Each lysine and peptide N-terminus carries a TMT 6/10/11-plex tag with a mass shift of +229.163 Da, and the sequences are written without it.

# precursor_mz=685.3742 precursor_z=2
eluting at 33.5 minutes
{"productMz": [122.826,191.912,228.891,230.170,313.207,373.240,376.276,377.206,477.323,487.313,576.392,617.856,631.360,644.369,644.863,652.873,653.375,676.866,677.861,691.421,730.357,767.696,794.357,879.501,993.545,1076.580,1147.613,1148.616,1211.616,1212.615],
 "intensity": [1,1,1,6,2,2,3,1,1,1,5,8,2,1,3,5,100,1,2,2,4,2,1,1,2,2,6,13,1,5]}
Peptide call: M[+15.9949]NSTDVTK
Certainty: 90%
Calculated mass: 1368.7325 Da
Matched intensity: 69%
Protein: Galactokinase (galK, Q29ZI9)
Protein positions: 1-8
Fragment assignments: 230.17 is cleaved tag, 376.28 is y1, 377.21 is b1, 477.32 is y2, 576.39 is y3, 653.38 is parent-CH4SO^2, 676.87 is parent-NH3^2, 691.42 is y4, 730.36 is b5-CH4SO, 794.36 is b5, 879.50 is y6, 993.55 is y7

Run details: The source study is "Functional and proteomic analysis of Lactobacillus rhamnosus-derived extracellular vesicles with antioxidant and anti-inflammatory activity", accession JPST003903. Species sampled: Lacticaseibacillus rhamnosus. Sample conditions: strain: BS-Pro-8 (KCTC 15876BP); material: bacterial vesicles (extracellular vesicles and cell-derived vesicles, pooled); method: TMT 6-plex, nano-LC C18, Orbitrap Exploris 480; tmt channels: extracellular vesicles and cell-derived vesicles. The protein sample was treated with trypsin for digestion. Fragmentation used: HCD.